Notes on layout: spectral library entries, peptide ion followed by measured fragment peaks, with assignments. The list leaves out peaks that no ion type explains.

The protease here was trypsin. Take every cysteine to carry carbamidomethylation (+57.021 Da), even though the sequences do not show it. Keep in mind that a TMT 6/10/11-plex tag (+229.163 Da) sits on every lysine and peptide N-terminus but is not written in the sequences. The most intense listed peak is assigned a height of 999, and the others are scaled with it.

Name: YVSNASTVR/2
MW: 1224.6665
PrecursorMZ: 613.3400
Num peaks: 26
112.086 62 imm R-NH3
136.075 144 imm Y
158.091 366 y(1)-NH3
173.127 277 int(TV-CO)
175.118 999 y(1)
201.122 50 int(TV)
202.083 93 int(SN)
230.169 679 intact tag
257.160 95 y(2)-NH3
365.238 85 a(1)
393.231 143 b(1)
492.301 131 b(2)
533.307 61 y(5)
579.331 84 b(3)
604.335 86 p-H2O(2+)
604.831 123 p-NH3(2+)
693.375 205 b(4)
734.377 239 y(7)
736.416 61 a(5)
764.412 158 b(5)
833.443 296 y(8)
851.445 165 b(6)
924.495 56 a(7)
934.480 94 b(7)-H2O
952.492 118 b(7)
1051.558 57 b(8)
Certainty: 0.99

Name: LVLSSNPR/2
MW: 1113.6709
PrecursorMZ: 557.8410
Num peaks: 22
158.091 336 y(1)-NH3
175.118 331 y(1)
185.164 99 int(VL-CO)
213.160 128 int(VL)
230.169 999 intact tag
255.145 477 y(2)-NH3
272.172 154 y(2)
343.253 260 b(1)
369.186 75 y(3)-NH3
414.324 81 a(2)
442.321 158 b(2)
555.407 209 b(3)
560.277 149 y(5)
642.439 200 b(4)
673.359 240 y(6)
701.472 76 a(5)
711.457 152 b(5)-H2O
729.469 175 b(5)
772.428 382 y(7)
815.518 83 a(6)
825.501 98 b(6)-H2O
843.512 263 b(6)
Certainty: 0.99